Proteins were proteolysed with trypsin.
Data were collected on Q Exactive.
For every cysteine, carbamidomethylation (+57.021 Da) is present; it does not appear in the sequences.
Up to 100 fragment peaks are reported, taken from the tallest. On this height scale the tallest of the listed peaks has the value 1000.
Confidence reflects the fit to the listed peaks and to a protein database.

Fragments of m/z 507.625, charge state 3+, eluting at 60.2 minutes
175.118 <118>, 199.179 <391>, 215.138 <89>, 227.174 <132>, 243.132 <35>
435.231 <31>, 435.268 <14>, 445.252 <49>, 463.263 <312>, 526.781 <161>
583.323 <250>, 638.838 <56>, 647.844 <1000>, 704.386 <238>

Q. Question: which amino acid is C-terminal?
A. R (arginine).

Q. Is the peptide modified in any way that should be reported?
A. No, nothing to report.

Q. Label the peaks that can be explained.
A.
175.118  y1 +R
435.231  y3 +PY
445.252  y7 2+
526.781  y8 2+ +Y
583.323  y9 2+ +I
647.844  y10 2+ +E
704.386  y11 2+ +L
227.174  b2 +LL
638.838  y10-H2O 2+
199.179  a2
215.138  LE-CO internal
243.132  LE internal

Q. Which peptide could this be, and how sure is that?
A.
1) LLEIYNALRPYR, 99%